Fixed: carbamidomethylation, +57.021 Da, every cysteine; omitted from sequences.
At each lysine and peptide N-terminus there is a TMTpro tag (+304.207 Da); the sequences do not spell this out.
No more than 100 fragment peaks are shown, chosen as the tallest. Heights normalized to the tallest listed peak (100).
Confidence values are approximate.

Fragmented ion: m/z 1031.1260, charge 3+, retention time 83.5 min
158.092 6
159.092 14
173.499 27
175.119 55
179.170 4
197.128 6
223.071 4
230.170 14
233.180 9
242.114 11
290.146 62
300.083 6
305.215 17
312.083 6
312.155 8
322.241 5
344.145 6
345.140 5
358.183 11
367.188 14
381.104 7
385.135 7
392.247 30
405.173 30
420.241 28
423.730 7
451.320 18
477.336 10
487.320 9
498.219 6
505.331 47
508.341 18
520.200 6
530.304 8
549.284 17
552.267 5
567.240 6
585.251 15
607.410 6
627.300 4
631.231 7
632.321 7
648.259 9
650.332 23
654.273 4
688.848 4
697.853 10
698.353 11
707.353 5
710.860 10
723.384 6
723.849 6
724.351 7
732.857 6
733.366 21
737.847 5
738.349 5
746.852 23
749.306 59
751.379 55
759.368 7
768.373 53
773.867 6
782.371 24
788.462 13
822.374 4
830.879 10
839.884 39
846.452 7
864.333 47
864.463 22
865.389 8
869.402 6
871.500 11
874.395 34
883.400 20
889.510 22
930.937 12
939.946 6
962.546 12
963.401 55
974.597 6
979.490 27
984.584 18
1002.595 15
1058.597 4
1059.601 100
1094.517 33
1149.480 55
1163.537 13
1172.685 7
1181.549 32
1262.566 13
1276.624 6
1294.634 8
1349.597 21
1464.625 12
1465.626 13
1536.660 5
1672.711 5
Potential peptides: {"DETTIDDSIM(+15.99)DADSLWVDTQDDDR": "firm"}
Modified residues: oxidation on M10
Elemental formula: C120[13C]7H196N30[15N]2O55S
Calculated monoisotopic mass: 3090.3420 Da
Precursor mass error: +4.6 ppm
Matched intensity: 49%
Taxon: Rattus norvegicus
Precursor neutral mass: 3090.356 Da
Residues whose order the peaks leave open: M10-A12
Peak assignments:
| m/z | ion |
|---|---|
| 158.092 | y1-NH3 |
| 159.092 | immonium W |
| 175.119 | y1 |
| 290.146 | y2 |
| 305.215 | cleaved tag |
| 344.145 | IDD internal |
| 345.140 | DTQ internal |
| 392.247 | a1 |
| 405.173 | y3 |
| 420.241 | b1 |
| 520.200 | y4 |
| 549.284 | b2 |
| 631.231 | y5-NH3 |
| 632.321 | b3-H2O |
| 648.259 | y5 |
| 650.332 | b3 |
| 723.384 | a4 |
| 733.366 | b4-H2O |
| 749.306 | y6 |
| 751.379 | b4 |
| 846.452 | b5-H2O |
| 864.333 | y7 |
| 864.463 | b5 |
| 963.401 | y8 |
| 979.490 | b6 |
| 1094.517 | b7 |
| 1149.480 | y9 |
| 1163.537 | b8-H2O |
| 1181.549 | b8 |
| 1262.566 | y10 |
| 1276.624 | b9-H2O |
| 1294.634 | b9 |
| 1349.597 | y11 |
| 1464.625 | y12 |
| 1465.626 | y12 M+1 |

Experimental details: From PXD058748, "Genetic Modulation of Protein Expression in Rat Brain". Organism: Rattus norvegicus. Experimental condition: material: whole brain. Enzyme used for proteolysis: trypsin. The mass spectrometer used was Orbitrap Fusion, with HCD as the fragmentation method.